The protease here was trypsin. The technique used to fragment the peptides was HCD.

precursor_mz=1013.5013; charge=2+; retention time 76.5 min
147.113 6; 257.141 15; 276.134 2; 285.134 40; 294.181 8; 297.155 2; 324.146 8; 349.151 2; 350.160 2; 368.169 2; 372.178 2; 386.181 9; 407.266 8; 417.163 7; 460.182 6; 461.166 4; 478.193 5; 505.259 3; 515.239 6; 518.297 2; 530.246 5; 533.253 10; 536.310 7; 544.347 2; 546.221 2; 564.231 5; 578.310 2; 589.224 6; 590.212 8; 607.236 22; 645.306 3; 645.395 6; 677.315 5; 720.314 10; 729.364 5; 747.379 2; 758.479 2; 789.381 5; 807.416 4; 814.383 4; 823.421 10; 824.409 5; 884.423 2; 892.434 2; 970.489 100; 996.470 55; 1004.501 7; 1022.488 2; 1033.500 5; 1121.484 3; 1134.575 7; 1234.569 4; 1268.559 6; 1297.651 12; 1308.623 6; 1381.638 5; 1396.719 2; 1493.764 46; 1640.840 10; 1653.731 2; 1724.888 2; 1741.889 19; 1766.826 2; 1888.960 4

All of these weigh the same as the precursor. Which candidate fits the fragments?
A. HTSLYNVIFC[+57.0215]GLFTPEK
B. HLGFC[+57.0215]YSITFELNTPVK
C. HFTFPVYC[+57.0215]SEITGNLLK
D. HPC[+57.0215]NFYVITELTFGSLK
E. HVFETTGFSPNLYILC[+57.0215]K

(C)
b and y ions that find a matching peak: 2 for A, 2 for B, 21 for C, 3 for D and 2 for E.

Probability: 90%
Fragment matches: y13 = 1493.76; b2 = 285.13; y15 = 1741.89; a2 = 257.14; y11 = 1297.65; y14 = 1640.84; b4 = 533.25; b3 = 386.18; y10 = 1134.58; parent-H2O 2+ = 1004.50; b10 = 1268.56; b4-H2O = 515.24; y6 = 645.40; y1 = 147.11; b6 = 729.36; b11 = 1381.64; y16 = 1888.96; a4 = 505.26; b9-H2O = 1121.48; y7 = 758.48; b7 = 892.43; y5 = 544.35; b15 = 1766.83; y12 = 1396.72; b14 = 1653.73; y13 2+ = 747.38; b3-H2O = 368.17